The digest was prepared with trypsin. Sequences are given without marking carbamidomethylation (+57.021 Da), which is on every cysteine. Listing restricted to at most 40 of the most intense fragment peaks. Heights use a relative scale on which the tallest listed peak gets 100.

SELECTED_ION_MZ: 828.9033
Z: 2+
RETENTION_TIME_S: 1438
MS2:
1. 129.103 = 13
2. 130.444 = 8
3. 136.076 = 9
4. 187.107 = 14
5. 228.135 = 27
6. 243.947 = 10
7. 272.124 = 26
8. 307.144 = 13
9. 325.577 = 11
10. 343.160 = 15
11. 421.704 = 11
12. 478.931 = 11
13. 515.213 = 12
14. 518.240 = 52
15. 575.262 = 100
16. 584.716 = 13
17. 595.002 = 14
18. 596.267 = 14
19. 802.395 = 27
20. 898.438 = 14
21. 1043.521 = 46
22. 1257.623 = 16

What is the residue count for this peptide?
15 residues in total.

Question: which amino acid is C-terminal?
K = lysine.

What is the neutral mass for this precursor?
With 1.00728 as the proton mass, (m/z − 1.00728) × 2 = 1655.792 Da.

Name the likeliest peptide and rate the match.
GDVQDVQLNIGPNCK
Reliability: 99%

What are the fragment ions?
129.103 is y1-H2O; 228.135 is int. VQ; 272.124 is b3; 307.144 is y2; 343.160 is int. DVQ; 515.213 is b5; 518.240 is y4; 575.262 is y5; 596.267 is b6-H2O; 802.395 is y7; 898.438 is y8-NH3; 1043.521 is y9; 1257.623 is y11

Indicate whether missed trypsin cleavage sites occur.
No missed sites.

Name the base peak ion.
Peak at m/z 575.262, assigned y5: the last 5 residues (GPNCK), charge 1+.

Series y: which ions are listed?
y2, y4, y5, y7, y9 and y11.